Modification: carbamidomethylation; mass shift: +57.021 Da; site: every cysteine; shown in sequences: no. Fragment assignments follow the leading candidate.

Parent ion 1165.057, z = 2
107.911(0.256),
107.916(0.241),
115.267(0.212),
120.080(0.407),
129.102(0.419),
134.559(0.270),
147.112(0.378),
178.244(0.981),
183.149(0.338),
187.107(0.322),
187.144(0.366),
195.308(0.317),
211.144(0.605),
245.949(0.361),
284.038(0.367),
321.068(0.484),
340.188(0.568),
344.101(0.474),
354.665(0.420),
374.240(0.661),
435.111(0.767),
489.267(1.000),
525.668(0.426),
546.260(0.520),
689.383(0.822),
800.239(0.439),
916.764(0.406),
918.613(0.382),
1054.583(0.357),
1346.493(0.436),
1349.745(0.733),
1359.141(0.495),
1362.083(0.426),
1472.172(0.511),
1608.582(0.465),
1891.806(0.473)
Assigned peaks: y(1) = 147.112, y(4) = 374.240, y(5) = 489.267, y(7) = 689.383, y(13) = 1349.745, b(2) = 321.068, b(3) = 435.111, y(1)-H2O = 129.102, F immonium = 120.080
ID: CCNPIYGDPIFGFVTVN[+0.9840]GGIK
P(correct): 0.90
Monoisotopic mass: 2328.0919 Da
Matched intensity: 33%
Bonds covered: 7 of 20
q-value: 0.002
Neutral mass: 2328.099 Da

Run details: Biological source: Prevotella intermedia ATCC 25611 = DSM 20706. Sample conditions: strain: ATCC 25611; medium: brain-heart infusion and tryptic soy broth with hemin, vitamin K and cysteine; time: 24 h growth. Digestion: trypsin. Source instrument: Orbitrap Fusion Lumos.